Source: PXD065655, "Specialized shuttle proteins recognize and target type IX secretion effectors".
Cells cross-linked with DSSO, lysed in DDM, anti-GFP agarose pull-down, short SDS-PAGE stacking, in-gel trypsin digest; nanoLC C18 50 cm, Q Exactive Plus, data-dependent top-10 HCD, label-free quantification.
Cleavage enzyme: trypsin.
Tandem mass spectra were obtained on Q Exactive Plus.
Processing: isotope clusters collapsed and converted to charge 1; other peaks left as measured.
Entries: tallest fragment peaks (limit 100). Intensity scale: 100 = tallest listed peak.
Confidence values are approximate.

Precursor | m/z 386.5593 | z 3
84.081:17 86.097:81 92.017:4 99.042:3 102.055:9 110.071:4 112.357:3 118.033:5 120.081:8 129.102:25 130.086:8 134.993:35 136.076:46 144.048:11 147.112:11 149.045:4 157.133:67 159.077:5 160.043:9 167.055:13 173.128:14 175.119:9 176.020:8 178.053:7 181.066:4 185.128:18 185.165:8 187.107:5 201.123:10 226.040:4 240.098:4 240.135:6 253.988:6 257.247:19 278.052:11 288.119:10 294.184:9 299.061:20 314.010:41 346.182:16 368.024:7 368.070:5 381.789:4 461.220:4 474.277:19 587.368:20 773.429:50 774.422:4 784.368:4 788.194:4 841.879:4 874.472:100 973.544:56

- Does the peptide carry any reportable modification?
  The answer is no.

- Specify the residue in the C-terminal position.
  R, that is, arginine.

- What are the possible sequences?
  ALVTGEIKGNR
How sure: 99%

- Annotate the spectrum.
  imm(K-NH3) = 84.081 | imm(L/I) = 86.097 | imm(E) = 102.055 | a2 = 157.133 | int. TG = 159.077 | int. VT-CO = 173.128 | y1 = 175.119 | b2 = 185.128 | int. VT = 201.123 | int. TGE = 288.119 | y5^2 = 294.184 | y3 = 346.182 | y4 = 474.277 | y5 = 587.368 | y7 = 773.429 | y8 = 874.472 | y9 = 973.544

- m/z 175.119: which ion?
  What appears at m/z 175.119 is y1, namely the last residue (R), charge 1+.